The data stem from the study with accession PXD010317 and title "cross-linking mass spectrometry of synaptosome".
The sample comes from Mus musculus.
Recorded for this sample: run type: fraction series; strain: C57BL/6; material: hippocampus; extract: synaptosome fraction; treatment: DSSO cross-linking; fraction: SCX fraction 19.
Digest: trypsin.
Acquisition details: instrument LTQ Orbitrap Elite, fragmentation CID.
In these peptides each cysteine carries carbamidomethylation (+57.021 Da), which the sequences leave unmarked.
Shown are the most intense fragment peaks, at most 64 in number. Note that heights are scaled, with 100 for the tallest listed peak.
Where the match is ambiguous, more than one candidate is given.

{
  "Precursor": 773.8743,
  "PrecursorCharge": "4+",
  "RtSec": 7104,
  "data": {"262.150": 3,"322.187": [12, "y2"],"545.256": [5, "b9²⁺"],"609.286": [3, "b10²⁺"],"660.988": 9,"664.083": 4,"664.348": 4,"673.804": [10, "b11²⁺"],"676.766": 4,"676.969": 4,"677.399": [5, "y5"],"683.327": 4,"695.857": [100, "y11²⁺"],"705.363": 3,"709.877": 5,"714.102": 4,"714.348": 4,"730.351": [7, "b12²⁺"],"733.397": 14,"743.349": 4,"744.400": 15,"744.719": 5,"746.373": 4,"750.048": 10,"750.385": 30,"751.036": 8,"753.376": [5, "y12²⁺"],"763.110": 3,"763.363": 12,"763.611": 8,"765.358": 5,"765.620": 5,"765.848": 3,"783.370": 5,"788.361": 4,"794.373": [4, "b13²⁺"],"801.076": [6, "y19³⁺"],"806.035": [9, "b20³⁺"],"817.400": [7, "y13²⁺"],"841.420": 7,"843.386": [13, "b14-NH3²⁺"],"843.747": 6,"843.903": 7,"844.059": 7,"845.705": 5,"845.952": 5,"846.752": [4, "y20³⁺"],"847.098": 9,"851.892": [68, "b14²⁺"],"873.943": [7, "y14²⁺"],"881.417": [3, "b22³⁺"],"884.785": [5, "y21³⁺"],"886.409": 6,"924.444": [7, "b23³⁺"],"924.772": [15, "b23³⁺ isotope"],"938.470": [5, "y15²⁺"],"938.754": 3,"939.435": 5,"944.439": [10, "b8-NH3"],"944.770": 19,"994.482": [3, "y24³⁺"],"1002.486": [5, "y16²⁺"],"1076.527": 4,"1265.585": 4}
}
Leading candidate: (pyro)-QEAENHRLQQELQDARDQNELLEFR, 0.99
Modified residues: cyclisation to pyroglutamate on the N-terminus | Matched intensity: 54% | Bond coverage: 13 of 24 | Source protein: Janus kinase and microtubule interacting protein 2 (Jakmip2, D3YXK0) | Residues: 563-587 | Species: Mus musculus | Precursor neutral mass: 3091.468 Da